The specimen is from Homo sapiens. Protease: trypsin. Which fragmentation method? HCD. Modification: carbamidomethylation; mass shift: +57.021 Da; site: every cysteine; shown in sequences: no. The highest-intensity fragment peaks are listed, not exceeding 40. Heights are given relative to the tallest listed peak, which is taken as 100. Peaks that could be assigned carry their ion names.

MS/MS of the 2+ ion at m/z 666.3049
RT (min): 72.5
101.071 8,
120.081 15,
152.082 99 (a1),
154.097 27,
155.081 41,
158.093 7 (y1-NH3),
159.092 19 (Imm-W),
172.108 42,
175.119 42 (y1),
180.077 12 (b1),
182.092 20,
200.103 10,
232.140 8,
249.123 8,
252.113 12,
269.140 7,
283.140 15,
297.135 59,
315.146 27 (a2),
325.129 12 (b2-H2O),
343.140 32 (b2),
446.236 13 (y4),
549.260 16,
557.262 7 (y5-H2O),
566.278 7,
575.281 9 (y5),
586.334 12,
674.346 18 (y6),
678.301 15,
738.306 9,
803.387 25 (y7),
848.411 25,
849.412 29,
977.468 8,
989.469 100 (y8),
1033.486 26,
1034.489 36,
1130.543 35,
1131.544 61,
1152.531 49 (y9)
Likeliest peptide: (ac)-HYWEVEVGDR 0.99
Modifications: acetylation on the N-terminus
Formula: C60H82N16O19
Theoretical neutral mass: 1330.5942 Da
Precursor error: +0.8 ppm
Measured neutral mass: 1330.595 Da